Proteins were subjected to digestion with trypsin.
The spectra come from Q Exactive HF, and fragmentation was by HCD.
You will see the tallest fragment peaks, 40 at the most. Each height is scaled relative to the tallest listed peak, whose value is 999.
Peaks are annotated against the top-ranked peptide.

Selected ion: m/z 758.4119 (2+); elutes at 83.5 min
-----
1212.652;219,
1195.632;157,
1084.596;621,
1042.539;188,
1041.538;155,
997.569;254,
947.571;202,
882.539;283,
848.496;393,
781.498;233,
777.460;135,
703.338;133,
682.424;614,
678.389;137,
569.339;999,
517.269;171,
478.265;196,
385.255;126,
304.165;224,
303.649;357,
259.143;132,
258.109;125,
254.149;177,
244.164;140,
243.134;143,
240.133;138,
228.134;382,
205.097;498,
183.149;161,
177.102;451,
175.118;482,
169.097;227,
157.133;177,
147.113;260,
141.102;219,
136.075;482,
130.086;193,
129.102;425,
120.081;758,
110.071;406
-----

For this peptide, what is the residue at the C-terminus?
R, that is, arginine.

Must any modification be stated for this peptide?
None to report.

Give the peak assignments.
175.118  y1 +R
385.255  y3 +PI
569.339  y5 +PS
682.424  y6 +L
781.498  y7 +V
882.539  y8 +T
997.569  y9 +D
1084.596  y10 +S
1212.652  y11 +Q
205.097  b2 +GF
304.165  b3 +V
1195.632  y11-NH3
177.102  a2
228.134  VQ internal
120.081  Imm-F

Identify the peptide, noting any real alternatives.
GFVQSDTVLPSPIR
How sure: 0.99

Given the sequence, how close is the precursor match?
Calc. m/z 758.4119, error 0.0 ppm.

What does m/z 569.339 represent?
The ion y5 accounts for m/z 569.339: the last 5 residues (PSPIR), charge 1+.